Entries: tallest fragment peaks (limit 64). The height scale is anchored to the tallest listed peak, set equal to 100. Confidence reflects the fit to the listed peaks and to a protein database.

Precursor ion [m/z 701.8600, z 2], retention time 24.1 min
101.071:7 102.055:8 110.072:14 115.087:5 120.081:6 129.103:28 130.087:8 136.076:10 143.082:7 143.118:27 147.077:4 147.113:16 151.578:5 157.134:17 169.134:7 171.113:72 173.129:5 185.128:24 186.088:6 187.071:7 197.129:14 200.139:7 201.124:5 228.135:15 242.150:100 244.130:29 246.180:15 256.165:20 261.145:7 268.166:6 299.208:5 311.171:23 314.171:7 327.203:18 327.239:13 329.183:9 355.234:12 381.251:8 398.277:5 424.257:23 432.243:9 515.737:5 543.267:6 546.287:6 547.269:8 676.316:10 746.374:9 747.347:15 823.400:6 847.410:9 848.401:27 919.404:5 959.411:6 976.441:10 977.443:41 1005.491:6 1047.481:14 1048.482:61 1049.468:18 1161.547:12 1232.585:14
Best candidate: VAALAETAEN[Deamidated]ADVK
Confidence in the match: 0.95
Not ruled out: none in contention
Formula: C59H99N15O24
Calculated monoisotopic mass: 1401.6987 Da
Mass error: +4.8 ppm
Backbone bonds with an ion: 11 of 13
Annotation: 147.113: y1; 246.180: y2; 432.243: y4; 547.269: y5; 676.316: y6; 747.347: y7; 848.401: y8; 977.443: y9; 1048.482: y10; 1161.547: y11; 1232.585: y12; 171.113: b2; 242.150: b3; 355.234: b4; 129.103: y1-H2O; 130.087: y1-NH3; 515.737: y10-H2O²⁺; 143.118: a2; 327.239: a4; 115.087: int AA-CO; 143.082: int AA; 157.134: int AL-CO; 185.128: int AL; 187.071: int N[Deamidated]A; 256.165: int AAL; 314.171: int LAE; 327.203: int AALA; 102.055: Imm-E

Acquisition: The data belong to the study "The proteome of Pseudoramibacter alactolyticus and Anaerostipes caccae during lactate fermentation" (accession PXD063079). Species in the dataset: Anaerostipes caccae and Pseudoramibacter alactolyticus. The sample was digested using trypsin. Fragmentation: HCD; instrument: Q Exactive.